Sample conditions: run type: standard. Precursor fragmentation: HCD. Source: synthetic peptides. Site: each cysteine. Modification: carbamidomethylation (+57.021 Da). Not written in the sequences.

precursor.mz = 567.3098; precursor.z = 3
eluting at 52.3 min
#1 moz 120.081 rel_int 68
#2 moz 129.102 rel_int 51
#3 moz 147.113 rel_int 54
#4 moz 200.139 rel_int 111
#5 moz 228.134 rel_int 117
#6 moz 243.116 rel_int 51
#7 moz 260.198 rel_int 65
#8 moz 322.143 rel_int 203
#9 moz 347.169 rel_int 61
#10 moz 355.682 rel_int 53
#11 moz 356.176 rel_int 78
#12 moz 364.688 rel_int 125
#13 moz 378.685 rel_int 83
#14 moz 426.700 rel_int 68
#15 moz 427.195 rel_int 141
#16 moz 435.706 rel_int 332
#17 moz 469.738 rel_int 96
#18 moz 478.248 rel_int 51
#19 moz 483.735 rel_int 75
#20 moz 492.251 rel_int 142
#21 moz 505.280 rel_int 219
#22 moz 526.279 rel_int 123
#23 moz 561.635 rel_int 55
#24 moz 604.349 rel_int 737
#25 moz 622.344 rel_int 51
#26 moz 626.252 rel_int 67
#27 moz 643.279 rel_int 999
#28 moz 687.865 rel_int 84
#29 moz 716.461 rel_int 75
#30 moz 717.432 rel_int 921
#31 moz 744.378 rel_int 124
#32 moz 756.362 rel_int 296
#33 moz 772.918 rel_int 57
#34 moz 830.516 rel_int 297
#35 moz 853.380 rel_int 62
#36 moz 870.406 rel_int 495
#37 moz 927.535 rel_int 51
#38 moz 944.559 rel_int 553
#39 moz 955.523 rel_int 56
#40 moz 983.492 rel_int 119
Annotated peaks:
m/z 147.113: y1 +K
m/z 260.198: y2 +L
m/z 505.280: y4 +NM
m/z 604.349: y5 +V
m/z 717.432: y6 +L
m/z 830.516: y7 +I
m/z 944.559: y8 +N
m/z 643.279: b5
m/z 322.143: b5(2+)
m/z 756.362: b6 +I
m/z 378.685: b6(2+)
m/z 870.406: b7 +N
m/z 435.706: b7(2+)
m/z 983.492: b8 +I
m/z 492.251: b8(2+)
m/z 129.102: y1-H2O
m/z 927.535: y8-NH3
m/z 626.252: b5-NH3
m/z 853.380: b7-NH3
m/z 426.700: b7-H2O(2+)
m/z 427.195: b7-NH3(2+)
m/z 483.735: b8-NH3(2+)
m/z 561.635: prec-NH3(3+)
m/z 200.139: internal IN-CO
m/z 228.134: internal IN
Top candidate: QRDNEINILVNMLK
Estimated probability: 99%
Other candidates: none found
PTMs: none; Monoisotopic mass: 1698.9087 Da; Error: -0.7 ppm; Matched intensity: 85%; Measured neutral mass: 1698.908 Da; Order not fixed by the main ion series: Q1-E5, N11-M12